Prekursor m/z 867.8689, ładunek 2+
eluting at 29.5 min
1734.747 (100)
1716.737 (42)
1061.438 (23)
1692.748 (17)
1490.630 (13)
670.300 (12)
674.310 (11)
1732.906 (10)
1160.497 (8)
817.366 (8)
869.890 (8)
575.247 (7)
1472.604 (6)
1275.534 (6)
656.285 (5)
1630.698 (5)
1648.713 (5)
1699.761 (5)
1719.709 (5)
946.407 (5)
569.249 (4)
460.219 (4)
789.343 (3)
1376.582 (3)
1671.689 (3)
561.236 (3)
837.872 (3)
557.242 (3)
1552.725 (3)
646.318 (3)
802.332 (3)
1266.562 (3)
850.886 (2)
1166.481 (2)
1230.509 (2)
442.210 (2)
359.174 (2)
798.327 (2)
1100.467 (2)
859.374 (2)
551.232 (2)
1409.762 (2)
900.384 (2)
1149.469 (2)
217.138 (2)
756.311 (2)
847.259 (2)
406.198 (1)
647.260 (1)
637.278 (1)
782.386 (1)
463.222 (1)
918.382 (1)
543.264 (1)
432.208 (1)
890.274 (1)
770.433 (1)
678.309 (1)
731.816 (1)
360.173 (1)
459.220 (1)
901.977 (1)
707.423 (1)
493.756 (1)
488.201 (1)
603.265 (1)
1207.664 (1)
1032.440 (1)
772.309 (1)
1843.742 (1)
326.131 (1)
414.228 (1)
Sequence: MLNTDVDEFTYDGSK (confidence 0.99)
Modifications: none
Chemical formula: C74H111N17O29S
Calculated mass: 1733.7454 Da
Error: -12.8 ppm
Intensity explained: 60%
Protein: Rab GDP dissociation inhibitor (PDIGIT_LOCUS10676, A0A9W4XN06)
Position in protein: 259-273
Order not fixed by the main ion series: M1-L2, D12-K15
Explained peaks: 217.138 a2, 359.174 b3, 406.198 y4, 442.210 b4-18, 460.219 b4, 551.232 y5-18, 557.242 b5-18, 569.249 y5, 575.247 b5, 646.318 a6, 670.300 y6, 674.310 b6, 772.309 b7-17, 789.343 b7, 817.366 y7, 859.374 p-17(2+), 900.384 b8-18, 918.382 b8, 946.407 y8, 1061.438 y9, 1149.469 b10-17, 1160.497 y10, 1166.481 b10, 1275.534 y11, 1376.582 y12, 1472.604 y13-18, 1490.630 y13, 1734.747 p

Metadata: Sample: Periconia digitata. Recorded for this sample: strain: Y3 (CNCM I-4278); material: mycelium. The digesting enzyme was trypsin. MS used: timsTOF Pro.